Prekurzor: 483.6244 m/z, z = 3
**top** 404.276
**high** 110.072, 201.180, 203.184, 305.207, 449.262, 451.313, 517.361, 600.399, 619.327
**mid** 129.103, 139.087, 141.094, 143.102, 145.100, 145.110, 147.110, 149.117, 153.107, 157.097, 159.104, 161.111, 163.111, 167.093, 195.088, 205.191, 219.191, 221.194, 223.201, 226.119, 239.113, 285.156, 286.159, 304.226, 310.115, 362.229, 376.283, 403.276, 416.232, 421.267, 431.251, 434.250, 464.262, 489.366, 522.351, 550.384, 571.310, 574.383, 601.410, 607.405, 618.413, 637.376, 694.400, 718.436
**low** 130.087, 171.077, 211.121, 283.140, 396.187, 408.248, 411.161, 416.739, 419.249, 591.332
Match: (itraq8)-VITHGDAK(itraq8)
P(correct): 0.99
Modified residues: an iTRAQ 8-plex tag on the N-terminus and an iTRAQ 8-plex tag on K8 | Precursor mass error: -6.5 ppm | Share of listed intensity explained: 37% | Cleavages seen: 7 of 7 | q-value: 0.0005 | Measured neutral mass: 1447.851 Da | Peptide ends: one end was not made by the enzyme | Order not fixed by the main ion series: none
Peak identities:
m/z 451.313: y1
m/z 522.351: y2
m/z 637.376: y3
m/z 694.400: y4
m/z 416.232: y5(2+)
m/z 404.276: b1
m/z 517.361: b2
m/z 618.413: b3
m/z 464.262: b6(2+)
m/z 600.399: b3-H2O
m/z 376.283: a1
m/z 489.366: a2
m/z 310.115: internal HGD
m/z 411.161: internal THGD
m/z 110.072: H immonium

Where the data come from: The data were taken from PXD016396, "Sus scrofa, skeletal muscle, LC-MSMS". This one is from Sus scrofa domesticus. Experimental condition: run type: fraction series; strain: Duroc x Landrace x Large White crossbred; material: longissimus dorsi skeletal muscle; multiplexed diets: control (1.31% lysine), lysine deficiency (0.83% lysine), lysine rescue, pooled reference; fraction: 10. Digestion protease: trypsin. Acquired on Orbitrap Fusion with HCD.